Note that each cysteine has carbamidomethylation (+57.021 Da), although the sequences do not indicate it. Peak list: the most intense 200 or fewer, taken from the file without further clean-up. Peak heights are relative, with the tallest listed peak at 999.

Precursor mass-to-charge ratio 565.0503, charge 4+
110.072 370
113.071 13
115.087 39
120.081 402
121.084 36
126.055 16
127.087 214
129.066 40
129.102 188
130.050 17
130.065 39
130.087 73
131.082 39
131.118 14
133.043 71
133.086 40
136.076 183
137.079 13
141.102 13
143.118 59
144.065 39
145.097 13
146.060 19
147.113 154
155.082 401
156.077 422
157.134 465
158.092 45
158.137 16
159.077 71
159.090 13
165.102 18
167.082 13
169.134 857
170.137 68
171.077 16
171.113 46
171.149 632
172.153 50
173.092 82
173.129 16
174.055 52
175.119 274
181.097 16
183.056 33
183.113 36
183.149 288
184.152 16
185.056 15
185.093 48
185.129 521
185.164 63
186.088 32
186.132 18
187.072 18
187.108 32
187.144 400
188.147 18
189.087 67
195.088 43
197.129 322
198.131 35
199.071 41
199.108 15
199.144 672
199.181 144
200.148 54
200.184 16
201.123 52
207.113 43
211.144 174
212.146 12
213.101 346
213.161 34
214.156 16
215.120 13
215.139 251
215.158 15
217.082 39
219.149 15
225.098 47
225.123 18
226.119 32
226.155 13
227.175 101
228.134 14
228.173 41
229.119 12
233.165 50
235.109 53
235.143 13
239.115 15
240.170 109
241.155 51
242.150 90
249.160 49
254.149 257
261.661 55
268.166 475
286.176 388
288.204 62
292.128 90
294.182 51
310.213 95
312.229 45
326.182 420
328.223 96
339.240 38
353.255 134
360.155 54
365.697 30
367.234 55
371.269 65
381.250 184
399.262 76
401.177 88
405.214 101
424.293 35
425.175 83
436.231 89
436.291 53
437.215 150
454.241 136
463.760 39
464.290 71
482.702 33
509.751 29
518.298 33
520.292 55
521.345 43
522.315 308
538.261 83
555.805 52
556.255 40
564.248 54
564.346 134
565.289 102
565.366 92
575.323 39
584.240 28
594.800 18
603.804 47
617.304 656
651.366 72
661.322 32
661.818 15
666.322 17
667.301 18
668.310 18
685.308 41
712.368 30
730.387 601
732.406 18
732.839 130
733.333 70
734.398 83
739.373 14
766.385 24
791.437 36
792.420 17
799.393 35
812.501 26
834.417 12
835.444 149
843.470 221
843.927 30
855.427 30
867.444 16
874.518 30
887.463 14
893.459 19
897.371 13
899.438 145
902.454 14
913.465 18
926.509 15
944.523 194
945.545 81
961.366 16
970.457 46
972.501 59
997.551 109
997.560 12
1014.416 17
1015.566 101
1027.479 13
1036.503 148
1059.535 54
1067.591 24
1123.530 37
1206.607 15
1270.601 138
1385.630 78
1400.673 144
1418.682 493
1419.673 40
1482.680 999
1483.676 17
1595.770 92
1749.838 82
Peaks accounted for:
  110.07 imm H
  120.08 imm F
  121.08 imm F 13C
  158.09 y1-NH3
  171.15 a2
  172.15 a2 13C
  175.12 y1
  199.14 b2
  200.15 b2 13C
  254.15 internal-PVG
  261.66 y4++
  268.17 internal-GPL
  288.20 y2
  310.21 internal-VLP
  312.23 b3
  326.18 y5++
  360.16 internal-PDF
  367.23 internal-LPVG
  464.29 internal-PVGPL
  509.75 y8-H2O++
  522.32 y4
  732.84 y12-H2O++
  734.40 y6-CH4SO
  835.44 y7-CH4SO
  899.44 y7
  972.50 y8-CH4SO
  1036.50 y8
  1059.54 y9-CH4SO
  1123.53 y9
  1206.61 y10-CH4SO
  1270.60 y10
  1385.63 y11
  1418.68 y12-CH4SO
  1419.67 y12-CH4SO 13C
  1482.68 y12
  1483.68 y12 13C
  1595.77 y13
  1749.84 y15
Sequence: VVLPVGPLPDFSHTM(ox)EPHLR
Posterior probability: 0.99
Mods: oxidation on M15
Elemental formula: C103H161N27O28S
Error: -0.2 ppm
Bonds covered: 14 of 19
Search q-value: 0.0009
From protein: Ribosome assembly factor mrt4 (LOC118277504, A0A2H1W034)
Position in protein: 135-154
Termini: one end was not made by the enzyme
Stretches of unproven order: P4-V5, G6-P7, T14-M15, P17-H18

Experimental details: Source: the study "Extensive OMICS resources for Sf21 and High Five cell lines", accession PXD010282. Organisms in this study: Spodoptera frugiperda and Trichoplusia ni. Protein cleavage by trypsin. Multiply charged fragments may be listed at their singly charged m/z, since the data were charge-deconvoluted.